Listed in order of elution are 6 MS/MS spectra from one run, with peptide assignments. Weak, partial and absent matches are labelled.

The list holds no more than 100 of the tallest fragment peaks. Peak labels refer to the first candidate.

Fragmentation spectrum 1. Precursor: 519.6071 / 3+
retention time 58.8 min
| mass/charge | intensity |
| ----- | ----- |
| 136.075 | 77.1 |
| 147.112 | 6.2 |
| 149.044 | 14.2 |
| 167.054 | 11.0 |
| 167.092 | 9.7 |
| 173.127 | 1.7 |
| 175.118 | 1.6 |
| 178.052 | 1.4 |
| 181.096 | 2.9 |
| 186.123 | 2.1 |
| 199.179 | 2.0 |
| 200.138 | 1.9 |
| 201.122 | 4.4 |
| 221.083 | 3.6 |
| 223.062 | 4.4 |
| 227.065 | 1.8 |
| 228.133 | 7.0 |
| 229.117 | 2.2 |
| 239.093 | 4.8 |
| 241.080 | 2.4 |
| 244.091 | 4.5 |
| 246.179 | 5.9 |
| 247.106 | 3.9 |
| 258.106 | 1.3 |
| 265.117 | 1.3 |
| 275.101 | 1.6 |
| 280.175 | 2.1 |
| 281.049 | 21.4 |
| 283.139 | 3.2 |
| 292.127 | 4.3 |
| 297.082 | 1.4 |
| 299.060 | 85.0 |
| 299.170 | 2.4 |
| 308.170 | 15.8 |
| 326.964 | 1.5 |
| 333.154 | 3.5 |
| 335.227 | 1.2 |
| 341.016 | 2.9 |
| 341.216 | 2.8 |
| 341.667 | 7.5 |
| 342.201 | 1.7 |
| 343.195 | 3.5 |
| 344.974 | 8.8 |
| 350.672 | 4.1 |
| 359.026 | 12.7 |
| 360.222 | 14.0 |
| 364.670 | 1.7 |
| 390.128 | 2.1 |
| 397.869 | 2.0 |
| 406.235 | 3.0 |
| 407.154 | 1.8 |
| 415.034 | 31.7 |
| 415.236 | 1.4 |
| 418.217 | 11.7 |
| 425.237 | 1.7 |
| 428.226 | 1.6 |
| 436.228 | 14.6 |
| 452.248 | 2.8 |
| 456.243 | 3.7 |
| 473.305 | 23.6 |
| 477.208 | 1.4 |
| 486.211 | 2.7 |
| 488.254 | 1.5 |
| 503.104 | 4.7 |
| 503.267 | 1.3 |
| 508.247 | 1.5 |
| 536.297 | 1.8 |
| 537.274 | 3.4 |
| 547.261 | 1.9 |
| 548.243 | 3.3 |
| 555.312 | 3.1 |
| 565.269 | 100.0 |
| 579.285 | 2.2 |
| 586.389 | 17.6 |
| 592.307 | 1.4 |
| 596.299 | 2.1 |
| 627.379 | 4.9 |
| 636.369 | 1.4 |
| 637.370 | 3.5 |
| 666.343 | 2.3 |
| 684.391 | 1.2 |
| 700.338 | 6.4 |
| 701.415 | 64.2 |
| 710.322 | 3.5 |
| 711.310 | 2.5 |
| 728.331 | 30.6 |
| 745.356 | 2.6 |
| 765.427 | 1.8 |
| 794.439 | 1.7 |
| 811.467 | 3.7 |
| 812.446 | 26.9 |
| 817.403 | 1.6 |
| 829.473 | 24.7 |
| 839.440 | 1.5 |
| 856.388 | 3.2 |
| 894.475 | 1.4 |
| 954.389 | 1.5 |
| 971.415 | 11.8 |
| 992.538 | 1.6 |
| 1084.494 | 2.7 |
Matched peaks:
- 147.112: y1 +K
- 246.179: y2 +V
- 360.222: y3 +N
- 473.305: y4 +L
- 586.389: y5 +L
- 701.415: y6 +D
- 829.473: y7 +Q
- 415.236: y7++
- 992.538: y8 +Y
- 308.170: b2 +(cam)-HL
- 436.228: b3 +Q
- 565.269: b4 +E
- 283.139: b4++
- 728.331: b5 +Y
- 364.670: b5++
- 856.388: b6 +Q
- 971.415: b7 +D
- 486.211: b7++
- 1084.494: b8 +L
- 343.195: y3-NH3
- 684.391: y6-NH3
- 811.467: y7-H2O
- 812.446: y7-NH3
- 406.235: y7-H2O++
- 488.254: y8-NH3++
- 418.217: b3-H2O
- 547.261: b4-H2O
- 548.243: b4-NH3
- 710.322: b5-H2O
- 711.310: b5-NH3
- 954.389: b7-NH3
- 477.208: b7-H2O++
- 167.092: a1
- 280.175: a2
- 537.274: a4
- 700.338: a5
- 200.138: internal LN-CO
- 201.122: internal DL-CO
- 228.133: internal LN
- 229.117: internal DL
- 244.091: internal QD
- 258.106: internal QE
- 292.127: internal YQ
- 341.216: internal LLN
- 342.201: internal DLL
- 407.154: internal YQD
- 456.243: internal DLLN
- 136.075: Imm-Y
ID: (cam)-HLQEYQDLLNVK (prob. 40%); or H(cam)LQEYQDLLNVK (prob. 30%); or anything else (prob. 30%)
Same sequence; the site is what is uncertain.

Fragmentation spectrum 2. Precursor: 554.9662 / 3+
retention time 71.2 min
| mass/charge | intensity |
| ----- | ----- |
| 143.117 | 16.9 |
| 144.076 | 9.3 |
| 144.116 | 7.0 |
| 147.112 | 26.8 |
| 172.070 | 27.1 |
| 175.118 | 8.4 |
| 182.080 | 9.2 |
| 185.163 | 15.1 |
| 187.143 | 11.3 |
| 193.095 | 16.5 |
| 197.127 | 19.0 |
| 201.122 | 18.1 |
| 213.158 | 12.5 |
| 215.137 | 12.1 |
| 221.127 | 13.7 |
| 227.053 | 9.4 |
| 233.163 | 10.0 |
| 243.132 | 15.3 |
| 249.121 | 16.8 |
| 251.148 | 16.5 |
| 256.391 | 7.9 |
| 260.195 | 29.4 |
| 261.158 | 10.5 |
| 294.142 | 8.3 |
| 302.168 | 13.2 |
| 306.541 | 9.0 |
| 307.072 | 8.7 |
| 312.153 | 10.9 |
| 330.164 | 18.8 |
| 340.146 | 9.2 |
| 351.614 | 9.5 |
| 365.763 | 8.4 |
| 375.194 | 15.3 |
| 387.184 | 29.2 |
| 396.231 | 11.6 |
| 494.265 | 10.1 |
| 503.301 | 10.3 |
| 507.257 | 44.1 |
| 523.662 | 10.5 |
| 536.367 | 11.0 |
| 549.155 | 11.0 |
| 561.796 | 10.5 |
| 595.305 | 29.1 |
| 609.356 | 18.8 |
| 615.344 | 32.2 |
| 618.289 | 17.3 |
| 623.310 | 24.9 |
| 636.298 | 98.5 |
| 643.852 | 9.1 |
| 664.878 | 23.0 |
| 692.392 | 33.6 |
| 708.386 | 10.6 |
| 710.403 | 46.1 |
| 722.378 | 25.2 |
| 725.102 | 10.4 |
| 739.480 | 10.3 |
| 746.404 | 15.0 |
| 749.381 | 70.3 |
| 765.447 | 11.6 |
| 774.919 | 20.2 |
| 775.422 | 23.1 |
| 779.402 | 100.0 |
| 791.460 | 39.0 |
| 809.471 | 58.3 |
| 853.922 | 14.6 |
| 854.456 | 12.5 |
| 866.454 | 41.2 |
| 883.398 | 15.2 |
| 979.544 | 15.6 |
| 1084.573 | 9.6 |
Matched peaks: none made
ID: not identified

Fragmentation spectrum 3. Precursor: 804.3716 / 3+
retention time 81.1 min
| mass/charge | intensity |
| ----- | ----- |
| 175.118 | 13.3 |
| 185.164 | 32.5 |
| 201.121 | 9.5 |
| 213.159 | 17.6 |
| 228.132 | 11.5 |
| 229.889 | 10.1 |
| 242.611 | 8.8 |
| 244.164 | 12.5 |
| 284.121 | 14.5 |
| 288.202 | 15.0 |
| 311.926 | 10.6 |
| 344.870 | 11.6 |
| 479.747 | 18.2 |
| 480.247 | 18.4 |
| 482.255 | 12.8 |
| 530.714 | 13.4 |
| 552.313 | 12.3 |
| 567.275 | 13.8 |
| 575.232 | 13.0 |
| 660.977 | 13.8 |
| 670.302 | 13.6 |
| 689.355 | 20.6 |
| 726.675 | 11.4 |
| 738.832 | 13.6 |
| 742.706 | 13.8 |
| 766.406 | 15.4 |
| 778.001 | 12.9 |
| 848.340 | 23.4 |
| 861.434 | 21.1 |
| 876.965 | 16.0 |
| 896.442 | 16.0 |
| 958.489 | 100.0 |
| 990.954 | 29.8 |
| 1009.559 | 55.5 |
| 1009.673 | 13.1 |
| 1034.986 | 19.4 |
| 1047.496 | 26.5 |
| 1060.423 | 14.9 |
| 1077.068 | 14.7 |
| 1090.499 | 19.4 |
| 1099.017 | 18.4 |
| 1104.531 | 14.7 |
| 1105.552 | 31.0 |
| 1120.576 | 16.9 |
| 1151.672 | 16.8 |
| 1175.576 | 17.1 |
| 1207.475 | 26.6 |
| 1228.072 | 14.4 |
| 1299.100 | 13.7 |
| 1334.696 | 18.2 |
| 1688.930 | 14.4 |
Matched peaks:
- 175.118: y1 +R
- 288.202: y2 +L
- 689.355: y7
- 861.434: y9 +TA
- 958.489: y10 +P
- 479.747: y10++
- 1105.552: y11 +F
- 575.232: b5
- 848.340: b7 +LC(cam)
- 1207.475: b10 +TEE
- 670.302: b6-H2O
- 1060.423: b9-H2O
- 480.247: y10++ 13C
ID: (cam)-VDSDTLC(cam)TEEVFPTAGAGTDLR (prob. 30%); or VDSD(cam)TLC(cam)TEEVFPTAGAGTDLR (prob. 5%); or anything else (prob. 65%)
Same sequence; the site is what is uncertain.

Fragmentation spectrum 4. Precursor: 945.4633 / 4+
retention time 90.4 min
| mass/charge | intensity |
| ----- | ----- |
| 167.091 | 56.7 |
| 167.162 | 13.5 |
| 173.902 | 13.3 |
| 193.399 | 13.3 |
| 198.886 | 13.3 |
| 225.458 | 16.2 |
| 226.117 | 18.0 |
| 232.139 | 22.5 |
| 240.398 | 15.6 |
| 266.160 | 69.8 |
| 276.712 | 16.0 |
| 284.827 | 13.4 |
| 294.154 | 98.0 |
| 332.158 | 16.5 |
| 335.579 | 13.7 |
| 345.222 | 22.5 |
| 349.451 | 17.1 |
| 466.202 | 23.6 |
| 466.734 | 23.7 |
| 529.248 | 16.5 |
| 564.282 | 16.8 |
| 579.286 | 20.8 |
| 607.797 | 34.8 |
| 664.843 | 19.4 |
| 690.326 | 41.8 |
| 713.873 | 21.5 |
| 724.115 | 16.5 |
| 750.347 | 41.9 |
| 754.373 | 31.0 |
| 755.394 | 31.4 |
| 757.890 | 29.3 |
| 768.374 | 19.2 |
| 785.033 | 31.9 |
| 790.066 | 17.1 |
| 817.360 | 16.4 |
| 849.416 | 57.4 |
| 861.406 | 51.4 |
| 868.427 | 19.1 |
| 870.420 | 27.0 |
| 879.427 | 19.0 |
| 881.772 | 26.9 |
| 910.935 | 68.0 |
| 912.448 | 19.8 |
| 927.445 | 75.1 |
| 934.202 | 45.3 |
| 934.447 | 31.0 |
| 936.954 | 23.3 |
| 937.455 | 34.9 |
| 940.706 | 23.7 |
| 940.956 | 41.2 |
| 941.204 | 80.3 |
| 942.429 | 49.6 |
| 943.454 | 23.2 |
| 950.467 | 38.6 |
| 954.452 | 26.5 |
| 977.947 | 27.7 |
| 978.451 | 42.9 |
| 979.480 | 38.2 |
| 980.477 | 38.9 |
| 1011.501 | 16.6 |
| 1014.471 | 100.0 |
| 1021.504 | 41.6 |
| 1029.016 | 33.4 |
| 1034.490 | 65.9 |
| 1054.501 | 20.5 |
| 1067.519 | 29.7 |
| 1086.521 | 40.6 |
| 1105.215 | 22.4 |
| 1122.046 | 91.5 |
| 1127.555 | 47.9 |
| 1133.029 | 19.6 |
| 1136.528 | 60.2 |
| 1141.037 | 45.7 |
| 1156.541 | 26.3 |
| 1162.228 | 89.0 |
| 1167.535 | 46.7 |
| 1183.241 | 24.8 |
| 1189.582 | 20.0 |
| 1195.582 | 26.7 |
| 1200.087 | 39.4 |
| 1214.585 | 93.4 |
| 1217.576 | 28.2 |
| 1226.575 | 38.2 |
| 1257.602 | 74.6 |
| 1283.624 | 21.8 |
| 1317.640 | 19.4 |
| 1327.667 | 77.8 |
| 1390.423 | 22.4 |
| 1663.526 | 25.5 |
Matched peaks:
- 232.139: y2 +GR
- 345.222: y3 +I
- 755.394: y6 +HC(cam)I
- 870.420: y7 +D
- 927.445: y8 +G
- 1014.471: y9 +S
- 1127.555: y10 +L
- 564.282: y10++
- 1214.585: y11 +S
- 607.797: y11++
- 1327.667: y12 +I
- 713.873: y13++ +V
- 879.427: y16++ +EDS
- 979.480: y18++ +SI
- 1029.016: y19++ +V
- 1086.521: y20++ +D
- 1122.046: y21++ +A
- 1200.087: y23++ +GV
- 1257.602: y24++ +D
- 1067.519: y30+++
- 294.154: b3 +HVG
- 579.286: b6 +DLG
- 785.033: b23+++
- 1226.575: b24++ +V
- 1054.501: b31+++
- 1217.576: b24-H2O++
- 266.160: a3
- 940.956: parent-H2O++++
- 941.204: parent-NH3++++
ID: HVGDLGNVTADK(cm)DGVADVSIEDSVISLSGDHC(cam)IIGR (prob. 65%); or anything else (prob. 35%)

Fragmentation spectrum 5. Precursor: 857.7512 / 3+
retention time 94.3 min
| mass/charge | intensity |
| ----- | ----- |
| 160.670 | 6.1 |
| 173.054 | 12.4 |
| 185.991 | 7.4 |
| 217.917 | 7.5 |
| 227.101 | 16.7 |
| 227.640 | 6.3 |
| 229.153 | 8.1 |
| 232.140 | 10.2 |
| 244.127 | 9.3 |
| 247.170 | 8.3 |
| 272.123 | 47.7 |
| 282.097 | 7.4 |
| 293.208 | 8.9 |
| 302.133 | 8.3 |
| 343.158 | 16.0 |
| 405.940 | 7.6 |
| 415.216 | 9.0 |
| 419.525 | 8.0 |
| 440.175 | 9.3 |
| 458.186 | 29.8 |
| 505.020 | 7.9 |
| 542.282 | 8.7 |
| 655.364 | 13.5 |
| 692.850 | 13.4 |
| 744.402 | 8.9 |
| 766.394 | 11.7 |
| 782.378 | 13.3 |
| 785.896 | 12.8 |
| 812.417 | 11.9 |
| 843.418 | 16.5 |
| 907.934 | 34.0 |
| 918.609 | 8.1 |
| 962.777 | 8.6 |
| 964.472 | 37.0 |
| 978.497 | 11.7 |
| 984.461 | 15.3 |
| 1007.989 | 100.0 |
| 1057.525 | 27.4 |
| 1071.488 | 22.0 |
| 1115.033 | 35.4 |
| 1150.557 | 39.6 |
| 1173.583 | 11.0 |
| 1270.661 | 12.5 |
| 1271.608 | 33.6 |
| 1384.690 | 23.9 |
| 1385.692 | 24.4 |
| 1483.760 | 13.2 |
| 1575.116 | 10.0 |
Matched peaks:
- 232.140: y2 +GR
- 812.417: y6
- 984.461: y8 +GD
- 1071.488: y9 +S
- 1271.608: y11 +SL
- 1384.690: y12 +I
- 692.850: y12++
- 1483.760: y13 +V
- 785.896: y14++ +S
- 843.418: y15++ +D
- 907.934: y16++ +E
- 964.472: y17++ +I
- 1007.989: y18++ +S
- 1057.525: y19++ +V
- 1115.033: y20++ +D
- 1150.557: y21++ +A
- 173.054: b2 +DG
- 272.123: b3 +V
- 343.158: b4 +A
- 458.186: b5 +D
- 440.175: b5-H2O
- 244.127: a3
- 302.133: internal DVS
- 415.216: internal DVSI
- 1385.692: y12 13C
ID: DGVADVSIEDSVISLSGDH(cam)C(cam)IIGR (prob. 70%); or anything else (prob. 30%)

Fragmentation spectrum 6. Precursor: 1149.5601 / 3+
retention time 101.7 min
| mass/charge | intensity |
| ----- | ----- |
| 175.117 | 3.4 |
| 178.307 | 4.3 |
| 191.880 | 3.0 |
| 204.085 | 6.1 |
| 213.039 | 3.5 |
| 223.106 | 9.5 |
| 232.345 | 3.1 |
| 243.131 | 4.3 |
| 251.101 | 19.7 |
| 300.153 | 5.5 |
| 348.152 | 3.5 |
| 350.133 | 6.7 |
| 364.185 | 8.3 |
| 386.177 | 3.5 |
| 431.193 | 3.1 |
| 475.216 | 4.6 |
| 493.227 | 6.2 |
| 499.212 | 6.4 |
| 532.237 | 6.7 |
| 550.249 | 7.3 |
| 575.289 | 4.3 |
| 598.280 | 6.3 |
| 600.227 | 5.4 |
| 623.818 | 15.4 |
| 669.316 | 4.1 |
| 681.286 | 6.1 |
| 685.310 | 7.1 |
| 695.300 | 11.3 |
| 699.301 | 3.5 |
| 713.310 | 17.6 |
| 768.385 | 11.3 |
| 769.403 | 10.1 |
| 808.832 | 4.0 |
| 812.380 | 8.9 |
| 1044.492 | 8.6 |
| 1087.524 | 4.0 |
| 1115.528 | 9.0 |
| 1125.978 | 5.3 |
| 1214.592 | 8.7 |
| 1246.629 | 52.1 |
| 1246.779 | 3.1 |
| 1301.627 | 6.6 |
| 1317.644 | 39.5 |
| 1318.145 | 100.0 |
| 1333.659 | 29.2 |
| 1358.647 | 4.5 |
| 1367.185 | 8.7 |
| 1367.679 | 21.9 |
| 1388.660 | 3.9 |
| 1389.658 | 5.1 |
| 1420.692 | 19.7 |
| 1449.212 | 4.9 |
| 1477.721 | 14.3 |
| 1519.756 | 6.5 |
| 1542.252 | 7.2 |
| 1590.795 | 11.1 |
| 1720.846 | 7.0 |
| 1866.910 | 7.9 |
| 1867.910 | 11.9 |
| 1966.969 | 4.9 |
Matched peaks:
- 175.117: y1 +R
- 769.403: y6
- 575.289: y10++
- 1246.629: y11 +P
- 623.818: y11++
- 1333.659: y12 +S
- 1420.692: y13 +S
- 1519.756: y14 +V
- 1590.795: y15 +A
- 1866.910: y17 +FE
- 1318.145: y25++
- 1367.679: y26++ +V
- 1449.212: y27++ +Y
- 1477.721: y28++ +G
- 1542.252: y29++ +E
- 251.101: b2 +SY
- 364.185: b3 +I
- 493.227: b4 +E
- 550.249: b5 +G
- 713.310: b6 +Y
- 812.380: b7 +V
- 1358.647: y26-H2O++
- 475.216: b4-H2O
- 532.237: b5-H2O
- 695.300: b6-H2O
- 223.106: a2
- 243.131: internal IE
- 300.153: internal IEG
- 348.152: internal FEA
- 350.133: internal EGY
- 1867.910: y17 13C
ID: SYIEGYVPSQ(deam)ADVAVFEAVSSPPPADLC(cam)HALR (prob. 50%); or SYIEGYVPSQADVAVFEAVSSPPPADLC(cam)HALR at M+1 (prob. 10%); or anything else (prob. 40%)
The 1 Da shift has two readings: isotope or deamidation.

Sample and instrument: Source organism: Homo sapiens. The protease used was trypsin. Instrument and fragmentation method: Orbitrap Fusion Lumos, HCD.